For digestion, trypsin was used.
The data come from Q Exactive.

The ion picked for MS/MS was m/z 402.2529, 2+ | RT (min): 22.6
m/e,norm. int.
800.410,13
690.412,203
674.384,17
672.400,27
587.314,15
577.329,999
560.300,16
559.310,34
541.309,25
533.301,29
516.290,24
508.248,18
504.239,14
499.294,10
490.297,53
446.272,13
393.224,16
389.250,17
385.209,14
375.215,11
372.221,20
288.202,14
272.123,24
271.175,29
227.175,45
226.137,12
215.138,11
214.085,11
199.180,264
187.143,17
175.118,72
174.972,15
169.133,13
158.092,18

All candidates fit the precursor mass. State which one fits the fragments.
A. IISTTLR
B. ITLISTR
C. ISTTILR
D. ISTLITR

A fits best. Per candidate, the matched b and y ions number 7 for A, 3 for B, 3 for C and 3 for D.

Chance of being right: 99%
Fragment matches: y1 175.118; y2 288.202; y3 389.250; y4 490.297; y5 577.329; y6 690.412; b2 227.175; y1-NH3 158.092; y2-NH3 271.175; y3-NH3 372.221; y5-NH3 560.300; y6-H2O 672.400; a2 199.180; int(TL-CO) 187.143; int(TL) 215.138